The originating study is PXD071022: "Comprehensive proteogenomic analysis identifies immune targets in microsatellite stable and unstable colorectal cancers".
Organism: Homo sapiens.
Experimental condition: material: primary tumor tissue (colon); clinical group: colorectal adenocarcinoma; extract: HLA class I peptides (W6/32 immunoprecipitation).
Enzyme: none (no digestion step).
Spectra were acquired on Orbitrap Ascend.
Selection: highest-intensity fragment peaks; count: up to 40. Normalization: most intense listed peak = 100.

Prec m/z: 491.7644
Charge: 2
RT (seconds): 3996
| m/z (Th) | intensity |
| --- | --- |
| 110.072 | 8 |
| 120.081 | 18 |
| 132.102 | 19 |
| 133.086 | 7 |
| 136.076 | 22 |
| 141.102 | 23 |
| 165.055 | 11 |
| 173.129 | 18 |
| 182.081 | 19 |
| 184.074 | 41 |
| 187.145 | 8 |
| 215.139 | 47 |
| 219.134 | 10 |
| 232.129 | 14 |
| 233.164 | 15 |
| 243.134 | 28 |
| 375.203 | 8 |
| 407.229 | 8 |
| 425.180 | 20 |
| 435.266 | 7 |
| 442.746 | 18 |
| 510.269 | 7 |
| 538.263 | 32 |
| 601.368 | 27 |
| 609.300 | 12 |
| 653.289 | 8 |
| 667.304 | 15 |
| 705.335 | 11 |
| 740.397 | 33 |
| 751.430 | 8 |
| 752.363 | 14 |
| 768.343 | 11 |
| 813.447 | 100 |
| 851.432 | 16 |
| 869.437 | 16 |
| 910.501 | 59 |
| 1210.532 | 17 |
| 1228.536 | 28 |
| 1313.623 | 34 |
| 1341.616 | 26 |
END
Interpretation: LEDATHIAL
Confidence in the match: 70%
Other contenders: LEDGHSLVI (confidence 30%)
Observed mass: 981.514 Da
Annotation (best match): 215.139 a2; 740.397 y7; 243.134 b2; 425.180 internal-DATH; 132.102 y1; 869.437 y8; 851.432 b8; 667.304 b6; 110.072 imm(H)